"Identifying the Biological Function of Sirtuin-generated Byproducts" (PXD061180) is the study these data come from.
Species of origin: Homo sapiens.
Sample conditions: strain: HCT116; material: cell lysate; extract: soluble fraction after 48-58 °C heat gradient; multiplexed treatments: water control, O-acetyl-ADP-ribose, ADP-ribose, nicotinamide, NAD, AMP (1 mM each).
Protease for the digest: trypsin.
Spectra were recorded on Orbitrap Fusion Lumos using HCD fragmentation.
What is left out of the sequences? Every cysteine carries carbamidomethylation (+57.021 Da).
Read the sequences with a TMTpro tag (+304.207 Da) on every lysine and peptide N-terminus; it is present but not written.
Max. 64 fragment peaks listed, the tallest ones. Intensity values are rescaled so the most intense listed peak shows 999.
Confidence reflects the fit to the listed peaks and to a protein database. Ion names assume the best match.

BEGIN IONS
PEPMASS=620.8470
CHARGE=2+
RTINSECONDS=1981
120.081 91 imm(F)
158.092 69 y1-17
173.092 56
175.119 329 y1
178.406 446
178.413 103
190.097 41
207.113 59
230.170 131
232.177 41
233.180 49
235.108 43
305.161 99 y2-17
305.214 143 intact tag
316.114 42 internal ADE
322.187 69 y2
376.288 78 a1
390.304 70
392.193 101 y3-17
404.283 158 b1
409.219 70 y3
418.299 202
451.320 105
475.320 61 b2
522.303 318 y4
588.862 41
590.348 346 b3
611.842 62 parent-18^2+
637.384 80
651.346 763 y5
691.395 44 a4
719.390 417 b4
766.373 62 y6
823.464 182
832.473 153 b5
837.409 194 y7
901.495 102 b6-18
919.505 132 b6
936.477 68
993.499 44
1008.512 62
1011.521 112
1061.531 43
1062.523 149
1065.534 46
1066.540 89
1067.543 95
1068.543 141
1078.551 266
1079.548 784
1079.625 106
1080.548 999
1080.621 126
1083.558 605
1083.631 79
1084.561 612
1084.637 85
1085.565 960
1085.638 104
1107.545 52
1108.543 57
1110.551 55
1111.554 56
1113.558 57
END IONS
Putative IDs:
* VADEISFR | 99%
Modified residues: only the fixed ones | Precursor mass error: +0.8 ppm | Intensity explained: 34% | Backbone bonds with an ion: 7 of 7 | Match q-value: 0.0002 | Protein: Phosphorylated adapter RNA export protein (PHAX, Q9H814) | Position in protein: 230-237 | Protein's organism: Homo sapiens | Measured neutral mass: 1239.679 Da | Order not fixed by the main ion series: none